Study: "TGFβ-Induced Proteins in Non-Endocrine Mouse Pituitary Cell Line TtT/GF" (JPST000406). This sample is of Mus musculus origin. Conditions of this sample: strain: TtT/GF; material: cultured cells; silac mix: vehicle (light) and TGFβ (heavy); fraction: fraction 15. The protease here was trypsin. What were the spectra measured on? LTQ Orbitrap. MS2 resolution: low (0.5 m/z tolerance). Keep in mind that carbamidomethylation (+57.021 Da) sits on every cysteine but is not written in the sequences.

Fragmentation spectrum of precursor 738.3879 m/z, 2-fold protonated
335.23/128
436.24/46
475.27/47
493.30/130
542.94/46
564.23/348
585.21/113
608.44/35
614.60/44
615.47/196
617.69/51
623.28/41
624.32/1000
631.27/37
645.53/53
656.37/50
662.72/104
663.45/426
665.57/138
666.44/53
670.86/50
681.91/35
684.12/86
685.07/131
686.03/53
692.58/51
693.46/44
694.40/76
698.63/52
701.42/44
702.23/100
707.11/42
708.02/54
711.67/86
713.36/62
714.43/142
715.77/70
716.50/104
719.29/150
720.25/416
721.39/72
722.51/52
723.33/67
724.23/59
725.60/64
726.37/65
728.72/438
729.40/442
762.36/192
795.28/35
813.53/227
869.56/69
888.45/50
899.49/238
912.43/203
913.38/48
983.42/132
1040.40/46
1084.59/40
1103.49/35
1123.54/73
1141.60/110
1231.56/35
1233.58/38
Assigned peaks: 335.23 (y3), 436.24 (y4), 475.27 (y5-H2O), 493.30 (y5), 542.94 (y11++), 564.23 (y6), 615.47 (y12-H2O++), 624.32 (y12++), 663.45 (y7), 681.91 (y13++), 714.43 (b6), 729.40 (parent-H2O++), 762.36 (y8), 813.53 (b7), 899.49 (y9), 912.43 (b8), 913.38 (b8 isotope), 983.42 (b9), 1040.40 (b10), 1084.59 (y11), 1123.54 (b11-H2O), 1141.60 (b11)
Rank 1: LDYGQHVVAGTPGR(+6) (prob. 99%)
PTMs: a heavy SILAC label on R14; Calculated monoisotopic mass: 1474.7624 Da; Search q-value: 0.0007; Order taken from the database: G4-Q5, P12-R14